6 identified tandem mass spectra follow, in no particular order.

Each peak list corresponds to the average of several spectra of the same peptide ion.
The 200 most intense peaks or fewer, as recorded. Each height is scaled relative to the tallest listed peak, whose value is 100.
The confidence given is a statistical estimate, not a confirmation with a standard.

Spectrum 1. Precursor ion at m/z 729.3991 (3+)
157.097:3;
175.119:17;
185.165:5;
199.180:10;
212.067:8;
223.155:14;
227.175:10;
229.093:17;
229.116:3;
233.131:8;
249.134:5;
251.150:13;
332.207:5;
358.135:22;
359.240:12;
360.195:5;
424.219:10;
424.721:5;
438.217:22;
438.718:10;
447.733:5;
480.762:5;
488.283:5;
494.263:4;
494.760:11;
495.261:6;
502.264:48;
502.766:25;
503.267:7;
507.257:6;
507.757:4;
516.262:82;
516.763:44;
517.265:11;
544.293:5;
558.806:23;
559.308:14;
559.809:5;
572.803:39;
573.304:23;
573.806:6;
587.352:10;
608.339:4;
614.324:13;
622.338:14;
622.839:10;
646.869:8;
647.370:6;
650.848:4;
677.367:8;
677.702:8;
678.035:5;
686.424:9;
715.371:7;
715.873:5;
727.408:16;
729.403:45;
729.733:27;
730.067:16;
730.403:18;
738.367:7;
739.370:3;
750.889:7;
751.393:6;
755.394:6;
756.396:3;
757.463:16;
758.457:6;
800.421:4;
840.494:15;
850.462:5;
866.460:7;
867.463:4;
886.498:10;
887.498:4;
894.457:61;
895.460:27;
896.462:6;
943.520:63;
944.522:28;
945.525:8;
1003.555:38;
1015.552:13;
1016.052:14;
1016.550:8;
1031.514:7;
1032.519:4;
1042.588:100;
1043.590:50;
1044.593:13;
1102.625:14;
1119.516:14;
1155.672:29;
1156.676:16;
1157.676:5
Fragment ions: 175.119: y1 +R, 359.240: y3 +AI, 488.283: y4 +E, 587.352: y5 +V, 686.424: y6 +V, 757.463: y7 +A, 886.498: y8 +E, 943.520: y9 +G, 1042.588: y10 +V, 1155.672: y11 +I, 646.869: y12^2+ +H, 1015.552: y18^2+, 677.367: y18^3+, 157.097: b2 +GV, 894.457: b8, 447.733: b8^2+, 1031.514: b9 +H, 516.262: b9^2+, 572.803: b10^2+ +I, 622.338: b11^2+ +V, 650.848: b12^2+ +G, 715.371: b13^2+ +E, 750.889: b14^2+ +A, 800.421: b15^2+ +V, 507.257: b9-18^2+, 866.460: a8, 729.403: p^3+, 223.155: int(HI-28), 229.116: int(VE), 251.150: int(HI), 738.367: int(PFREAH), 507.757: b9-18^2+ isotope, 516.763: b9^2+ isotope, 517.265: b9^2+ 2nd isotope, 573.304: b10^2+ isotope, 573.806: b10^2+ 2nd isotope, 622.839: b11^2+ isotope, 647.370: y12^2+ isotope, 677.702: y18^3+ isotope, 678.035: y18^3+ 2nd isotope, 715.873: b13^2+ isotope, 729.733: p^3+ isotope, 730.067: p^3+ 2nd isotope, 730.403: p^3+ 3rd isotope, 739.370: int(PFREAH) isotope, 751.393: b14^2+ isotope, 758.457: y7 isotope, 867.463: a8 isotope, 887.498: y8 isotope, 895.460: b8 isotope, 896.462: b8 2nd isotope, 944.522: y9 isotope, 945.525: y9 2nd isotope, 1016.052: y18^2+ isotope, 1016.550: y18^2+ 2nd isotope, 1032.519: b9 isotope, 1043.590: y10 isotope, 1044.593: y10 2nd isotope, 1156.676: y11 isotope, 1157.676: y11 2nd isotope
Suggested sequence: GVPFREAHHIVGEAVVEAIR
Probability: 99%
Modified residues: none; Calculated monoisotopic mass: 2185.1756 Da; Share of listed intensity explained: 71%; Cleavages seen: 12 of 19; Source protein: Argininosuccinate lyase (argH, P11447)

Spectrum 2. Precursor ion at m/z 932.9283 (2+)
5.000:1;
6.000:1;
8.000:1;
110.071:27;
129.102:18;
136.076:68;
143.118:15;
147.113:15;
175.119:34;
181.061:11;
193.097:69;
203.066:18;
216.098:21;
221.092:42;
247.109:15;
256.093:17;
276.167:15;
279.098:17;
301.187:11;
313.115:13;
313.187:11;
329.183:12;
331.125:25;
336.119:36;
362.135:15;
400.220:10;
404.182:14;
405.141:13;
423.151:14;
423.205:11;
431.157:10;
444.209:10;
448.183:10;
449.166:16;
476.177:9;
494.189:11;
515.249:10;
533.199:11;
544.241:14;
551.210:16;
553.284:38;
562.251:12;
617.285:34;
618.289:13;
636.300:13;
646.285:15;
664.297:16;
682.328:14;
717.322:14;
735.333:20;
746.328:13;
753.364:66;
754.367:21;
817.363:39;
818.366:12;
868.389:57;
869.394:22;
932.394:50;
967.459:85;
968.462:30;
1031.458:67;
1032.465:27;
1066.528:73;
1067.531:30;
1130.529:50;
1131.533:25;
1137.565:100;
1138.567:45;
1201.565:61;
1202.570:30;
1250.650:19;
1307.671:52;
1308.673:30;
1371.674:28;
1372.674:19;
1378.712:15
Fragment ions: 175.119: y1 +R, 276.167: y2 +T, 423.205: y3 +M(ox), 617.285: y5 +GH, 746.328: y6 +E, 817.363: y7 +A, 1031.458: y9 +VD, 1130.529: y10 +V, 1201.565: y11 +A, 1371.674: y13 +GL, 221.092: b2 +GY, 336.119: b3 +D, 423.151: b4 +S, 494.189: b5 +A, 551.210: b6 +G, 664.297: b7 +L, 735.333: b8 +A, 553.284: y5-64, 682.328: y6-64, 753.364: y7-64, 868.389: y8-64, 967.459: y9-64, 1066.528: y10-64, 1137.565: y11-64, 1250.650: y12-64, 1307.671: y13-64, 1378.712: y14-64, 405.141: b4-18, 476.177: b5-18, 533.199: b6-18, 646.285: b7-18, 717.322: b8-18, 193.097: a2, 636.300: a7, 203.066: int(DS), 216.098: int(SAG), 279.098: int(YD), 313.187: int(AGLA), 329.183: int(SAGL), 331.125: int(DSAG), 110.071: imm. H, 136.076: imm. Y, 618.289: y5 isotope, 754.367: y7-64 isotope, 818.366: y7 isotope, 869.394: y8-64 isotope, 968.462: y9-64 isotope, 1032.465: y9 isotope, 1067.531: y10-64 isotope, 1131.533: y10 isotope, 1138.567: y11-64 isotope, 1202.570: y11 isotope, 1308.673: y13-64 isotope, 1372.674: y13 isotope
Suggested sequence: GYDSAGLAVVDAEGHM(ox)TR
Probability: 99%
Modified residues: oxidation on M16; Calculated monoisotopic mass: 1863.8421 Da; Share of listed intensity explained: 85%; Cleavages seen: 14 of 17; Source protein: Glutamine--fructose-6-phosphate aminotransferase [isomerizing] (glmS, P17169)

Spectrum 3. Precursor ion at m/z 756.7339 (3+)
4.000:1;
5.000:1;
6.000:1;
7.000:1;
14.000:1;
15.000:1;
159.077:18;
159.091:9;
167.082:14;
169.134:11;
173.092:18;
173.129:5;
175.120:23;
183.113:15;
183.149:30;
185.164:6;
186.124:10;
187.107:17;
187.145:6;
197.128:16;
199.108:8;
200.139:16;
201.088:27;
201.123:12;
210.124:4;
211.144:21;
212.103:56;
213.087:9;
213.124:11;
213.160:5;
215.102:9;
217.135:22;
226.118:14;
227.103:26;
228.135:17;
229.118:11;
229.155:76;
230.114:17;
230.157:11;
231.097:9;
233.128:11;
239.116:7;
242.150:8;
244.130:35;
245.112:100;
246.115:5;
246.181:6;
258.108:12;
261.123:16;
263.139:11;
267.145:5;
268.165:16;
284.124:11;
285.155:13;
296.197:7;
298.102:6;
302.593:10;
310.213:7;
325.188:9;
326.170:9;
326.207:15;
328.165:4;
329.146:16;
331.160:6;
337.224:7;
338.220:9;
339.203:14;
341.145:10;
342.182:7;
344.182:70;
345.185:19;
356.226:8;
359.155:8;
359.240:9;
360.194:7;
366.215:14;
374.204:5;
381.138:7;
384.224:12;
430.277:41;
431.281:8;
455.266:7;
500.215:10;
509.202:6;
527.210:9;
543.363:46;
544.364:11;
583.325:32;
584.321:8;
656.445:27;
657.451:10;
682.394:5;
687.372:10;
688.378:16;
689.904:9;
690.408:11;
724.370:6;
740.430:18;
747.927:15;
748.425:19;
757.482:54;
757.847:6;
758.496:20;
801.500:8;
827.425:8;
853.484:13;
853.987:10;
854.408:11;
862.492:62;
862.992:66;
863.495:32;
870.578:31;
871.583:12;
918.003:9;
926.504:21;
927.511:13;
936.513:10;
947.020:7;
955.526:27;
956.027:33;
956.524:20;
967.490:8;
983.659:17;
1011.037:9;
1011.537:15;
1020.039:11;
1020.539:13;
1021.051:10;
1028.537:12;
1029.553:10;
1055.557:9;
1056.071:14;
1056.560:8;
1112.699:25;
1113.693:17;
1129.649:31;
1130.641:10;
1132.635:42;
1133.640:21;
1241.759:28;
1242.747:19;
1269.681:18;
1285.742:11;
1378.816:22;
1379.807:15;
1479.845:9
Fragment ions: 175.120: y1 +R, 359.240: y3 +LA, 430.277: y4 +A, 543.363: y5 +L, 656.445: y6 +L, 870.578: y8 +LT, 983.659: y9 +L, 1112.699: y10 +E, 1241.759: y11 +E, 1378.816: y12 +H, 689.904: y12^2+, 1479.845: y13 +T, 740.430: y13^2+, 862.492: y15^2+ +PF, 955.526: y17^2+ +GE, 1020.039: y18^2+ +E, 1055.557: y19^2+ +A, 159.077: b2 +GT, 230.114: b3 +A, 359.155: b4 +E, 853.484: y15-18^2+, 918.003: y16-18^2+, 947.020: y17-17^2+, 1011.037: y18-18^2+, 1011.537: y18-17^2+, 212.103: b3-18, 341.145: b4-18, 527.210: b6-18, 854.408: b16-18^2+, 331.160: a4, 258.108: int(AEG), 284.124: int(GEP), 431.281: y4 isotope, 544.364: y5 isotope, 657.451: y6 isotope, 690.408: y12^2+ isotope, 853.987: y15-18^2+ isotope, 862.992: y15^2+ isotope, 863.495: y15^2+ 2nd isotope, 871.583: y8 isotope, 956.027: y17^2+ isotope, 956.524: y17^2+ 2nd isotope, 1020.539: y18^2+ isotope, 1021.051: y18^2+ 2nd isotope, 1056.071: y19^2+ isotope, 1056.560: y19^2+ 2nd isotope, 1113.693: y10 isotope, 1242.747: y11 isotope, 1379.807: y12 isotope
Suggested sequence: GTAEGEPFTHEELLTLLALAR
Probability: 99%
Modified residues: none; Calculated monoisotopic mass: 2267.1798 Da; Share of listed intensity explained: 40%; Cleavages seen: 15 of 20

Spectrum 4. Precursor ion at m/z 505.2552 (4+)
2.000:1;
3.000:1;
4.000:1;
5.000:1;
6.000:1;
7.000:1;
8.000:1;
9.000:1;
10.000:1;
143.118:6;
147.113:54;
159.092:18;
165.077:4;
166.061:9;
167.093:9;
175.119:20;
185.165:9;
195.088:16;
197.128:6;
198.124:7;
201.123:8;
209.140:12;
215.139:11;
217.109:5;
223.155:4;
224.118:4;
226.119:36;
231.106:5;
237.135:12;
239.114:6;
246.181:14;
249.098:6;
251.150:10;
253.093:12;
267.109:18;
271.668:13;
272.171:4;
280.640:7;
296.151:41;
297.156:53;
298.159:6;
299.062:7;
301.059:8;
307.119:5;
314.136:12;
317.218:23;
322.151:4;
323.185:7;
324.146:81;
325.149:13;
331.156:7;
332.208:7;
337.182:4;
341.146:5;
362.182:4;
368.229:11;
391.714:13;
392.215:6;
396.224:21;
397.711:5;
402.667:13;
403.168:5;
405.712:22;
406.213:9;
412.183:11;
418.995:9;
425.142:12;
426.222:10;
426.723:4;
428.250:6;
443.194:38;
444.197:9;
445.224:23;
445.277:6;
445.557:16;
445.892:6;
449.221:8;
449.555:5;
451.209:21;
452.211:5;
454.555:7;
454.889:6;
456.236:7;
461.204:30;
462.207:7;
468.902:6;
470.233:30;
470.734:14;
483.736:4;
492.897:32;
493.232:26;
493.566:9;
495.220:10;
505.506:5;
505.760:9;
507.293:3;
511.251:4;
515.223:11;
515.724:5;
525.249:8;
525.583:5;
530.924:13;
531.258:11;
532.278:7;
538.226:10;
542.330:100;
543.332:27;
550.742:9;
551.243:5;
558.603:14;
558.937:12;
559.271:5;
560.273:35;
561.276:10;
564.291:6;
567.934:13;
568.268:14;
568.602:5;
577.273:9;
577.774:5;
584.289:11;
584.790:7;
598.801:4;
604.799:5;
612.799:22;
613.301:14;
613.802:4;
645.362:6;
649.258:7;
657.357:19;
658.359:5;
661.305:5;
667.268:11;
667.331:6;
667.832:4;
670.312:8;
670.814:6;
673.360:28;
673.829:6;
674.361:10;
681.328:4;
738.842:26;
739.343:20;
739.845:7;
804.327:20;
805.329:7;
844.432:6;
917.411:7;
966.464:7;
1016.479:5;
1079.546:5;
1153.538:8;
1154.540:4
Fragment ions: 147.113: y1 +K, 246.181: y2 +V, 317.218: y3 +A, 445.277: y4 +Q, 542.330: y5 +P, 271.668: y5^2+, 657.357: y6 +D, 397.711: y7^2+ +H, 426.222: y8^2+ +G, 966.464: y9 +D, 483.736: y9^2+, 1079.546: y10 +I, 604.799: y11^2+ +E, 449.221: y12^3+ +H, 324.146: b2 +HW, 461.204: b3 +H, 231.106: b3^2+, 560.273: b4 +V, 280.640: b4^2+, 673.360: b5 +I, 337.182: b5^2+, 405.712: b6^2+ +H, 470.233: b7^2+ +E, 584.289: b9^2+ +ID, 612.799: b10^2+ +G, 681.328: b11^2+ +H, 454.555: b11^3+, 738.842: b12^2+ +D, 492.897: b12^3+, 525.249: b13^3+ +P, 567.934: b14^3+ +Q, 428.250: y4-17, 443.194: b3-18, 296.151: a2, 532.278: a4, 645.362: a5, 167.093: int(GH-28), 195.088: int(GH), 198.124: int(PQ-28), 209.140: int(HV-28), 223.155: int(IH-28), 226.119: int(PQ), 237.135: int(HV), 239.114: int(HE-28), 249.098: int(HE-18), 251.150: int(IH), 253.093: int(HD), 267.109: int(HE), 297.156: int(PQA), 341.146: int(DPQ), 396.224: int(PQAV), 412.183: int(DPQA), 425.142: int(DGHD), 495.220: int(HEID), 159.092: imm. W, 272.171: y5^2+ isotope, 298.159: int(PQA) isotope, 325.149: b2 isotope, 406.213: b6^2+ isotope, 426.723: y8^2+ isotope, 444.197: b3-18 isotope, 449.555: y12^3+ isotope, 454.889: b11^3+ isotope, 462.207: b3 isotope, 470.734: b7^2+ isotope, 493.232: b12^3+ isotope, 493.566: b12^3+ 2nd isotope, 525.583: b13^3+ isotope, 543.332: y5 isotope, 561.276: b4 isotope, 568.268: b14^3+ isotope, 568.602: b14^3+ 2nd isotope, 584.790: b9^2+ isotope, 613.301: b10^2+ isotope, 613.802: b10^2+ 2nd isotope, 658.359: y6 isotope, 674.361: b5 isotope, 739.343: b12^2+ isotope, 739.845: b12^2+ 2nd isotope
Suggested sequence: HWHVIHEIDGHDPQAVK
Probability: 99%
Modified residues: none; Calculated monoisotopic mass: 2016.9918 Da; Share of listed intensity explained: 70%; Cleavages seen: 15 of 16; Source protein: Transketolase 2 (tktB, P33570)

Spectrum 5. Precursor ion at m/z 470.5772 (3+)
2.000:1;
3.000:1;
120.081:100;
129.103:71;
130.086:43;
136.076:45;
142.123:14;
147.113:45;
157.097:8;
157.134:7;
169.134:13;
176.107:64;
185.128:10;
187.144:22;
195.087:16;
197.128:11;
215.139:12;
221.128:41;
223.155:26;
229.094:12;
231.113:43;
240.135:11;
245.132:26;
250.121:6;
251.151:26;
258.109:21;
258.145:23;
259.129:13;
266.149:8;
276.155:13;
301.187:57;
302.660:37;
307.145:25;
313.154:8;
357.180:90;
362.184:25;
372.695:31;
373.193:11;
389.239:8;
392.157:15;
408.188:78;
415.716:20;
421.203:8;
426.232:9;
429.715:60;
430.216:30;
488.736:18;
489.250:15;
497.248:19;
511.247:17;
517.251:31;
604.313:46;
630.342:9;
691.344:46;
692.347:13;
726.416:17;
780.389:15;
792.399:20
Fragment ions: 147.113: y1 +K, 276.155: y2 +E, 389.239: y3 +L, 780.389: y6 +NNY, 251.151: b2 +HI, 517.251: b4 +EH, 259.129: b4^2+, 630.342: b5 +I, 372.695: b6^2+ +N, 429.715: b7^2+ +N, 511.247: b8^2+ +Y, 129.103: y1-18, 130.086: y1-17, 258.145: y2-18, 362.184: b3-18, 250.121: b4-18^2+, 421.203: b7-17^2+, 223.155: a2, 489.250: a4, 392.157: int(NNY), 136.076: imm. Y, 373.193: b6^2+ isotope, 430.216: b7^2+ isotope
Suggested sequence: HIEHINNYLEK
Probability: 99%
Modified residues: none; Calculated monoisotopic mass: 1408.7099 Da; Share of listed intensity explained: 38%; Cleavages seen: 8 of 10

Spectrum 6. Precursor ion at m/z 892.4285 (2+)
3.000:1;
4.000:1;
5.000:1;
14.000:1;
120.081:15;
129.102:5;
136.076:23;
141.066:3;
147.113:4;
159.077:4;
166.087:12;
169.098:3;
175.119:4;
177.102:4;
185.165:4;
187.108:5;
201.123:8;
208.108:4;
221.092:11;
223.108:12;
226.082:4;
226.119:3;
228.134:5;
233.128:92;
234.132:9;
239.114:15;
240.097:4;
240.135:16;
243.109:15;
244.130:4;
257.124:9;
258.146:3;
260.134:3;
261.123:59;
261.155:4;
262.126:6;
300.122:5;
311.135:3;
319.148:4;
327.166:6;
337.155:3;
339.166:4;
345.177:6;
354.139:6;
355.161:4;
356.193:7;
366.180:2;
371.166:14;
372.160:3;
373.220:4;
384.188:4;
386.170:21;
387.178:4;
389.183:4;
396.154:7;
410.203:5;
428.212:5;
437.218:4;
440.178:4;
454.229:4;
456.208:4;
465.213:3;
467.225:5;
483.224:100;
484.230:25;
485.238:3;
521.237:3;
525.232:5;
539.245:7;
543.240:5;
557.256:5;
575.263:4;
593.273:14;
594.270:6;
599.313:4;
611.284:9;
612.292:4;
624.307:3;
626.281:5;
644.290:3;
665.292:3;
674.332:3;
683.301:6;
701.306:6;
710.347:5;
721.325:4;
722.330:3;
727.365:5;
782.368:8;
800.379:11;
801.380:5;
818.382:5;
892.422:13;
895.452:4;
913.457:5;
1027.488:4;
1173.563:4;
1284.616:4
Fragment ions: 166.087: y1 +F, 223.108: y2 +G, 386.170: y3 +Y, 483.224: y4 +P, 611.284: y5 +Q, 159.077: b2 +GT, 258.146: b3 +V, 345.177: b4 +S, 575.263: b6 +TE, 818.382: b9 +SGV, 1173.563: b12 +LNQ, 465.213: y4-18, 141.066: b2-18, 240.135: b3-18, 327.166: b4-18, 428.212: b5-18, 557.256: b6-18, 644.290: b7-18, 701.306: b8-18, 800.379: b9-18, 913.457: b10-18, 1027.488: b11-18, 1284.616: b13-17, 892.422: p^2+, 226.119: int(SGV-18), 244.130: int(SGV), 356.193: int(LNQ), 371.166: int(NQQ), 389.183: int(QPY), 120.081: imm. F, 136.076: imm. Y, 387.178: y3 isotope, 484.230: y4 isotope, 485.238: y4 2nd isotope, 612.292: y5 isotope, 801.380: b9-18 isotope
Suggested sequence: GTVSTESGVLNQQPYGF
Probability: 99%
Modified residues: none; Calculated monoisotopic mass: 1782.8424 Da; Share of listed intensity explained: 46%; Cleavages seen: 10 of 16; Source protein: Peroxiredoxin OsmC (osmC, P0C0L2)

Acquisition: The sample derives from Escherichia coli. The method of fragmentation was HCD.